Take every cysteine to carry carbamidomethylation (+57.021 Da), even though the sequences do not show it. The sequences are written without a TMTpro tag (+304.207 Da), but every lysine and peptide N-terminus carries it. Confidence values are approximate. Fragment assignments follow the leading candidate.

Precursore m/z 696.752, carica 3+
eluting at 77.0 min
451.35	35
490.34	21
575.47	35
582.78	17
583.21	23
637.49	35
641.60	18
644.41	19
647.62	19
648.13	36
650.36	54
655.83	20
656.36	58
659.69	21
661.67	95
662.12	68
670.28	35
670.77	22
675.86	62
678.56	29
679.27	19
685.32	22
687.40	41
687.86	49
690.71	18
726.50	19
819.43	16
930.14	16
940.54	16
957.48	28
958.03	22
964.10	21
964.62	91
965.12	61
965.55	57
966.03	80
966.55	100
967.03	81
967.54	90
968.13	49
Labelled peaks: 451.35 [y1], 490.34 [b3++], 583.21 [b5++], 637.49 [y2], 675.86 [b6++], 726.50 [b7++], 819.43 [b8++]
Peptide matches: {"LKEGQWTWK": "90%"}
PTMs: only the fixed ones
Theoretical neutral mass: 2087.2349 Da
Share of listed intensity explained: 13%
Measured neutral mass: 2087.234 Da

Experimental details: Sample species: Streptomyces formicae. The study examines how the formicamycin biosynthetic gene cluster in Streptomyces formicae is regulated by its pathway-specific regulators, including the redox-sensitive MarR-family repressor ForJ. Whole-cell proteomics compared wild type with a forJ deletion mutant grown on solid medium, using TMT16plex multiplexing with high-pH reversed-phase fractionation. Experimental condition: material: whole-cell biomass; medium: SFM agar; time: 5 days growth. The sample was digested using trypsin. The spectra come from Orbitrap Eclipse, and fragmentation was by CID. MS2 resolution: low (0.5 m/z tolerance).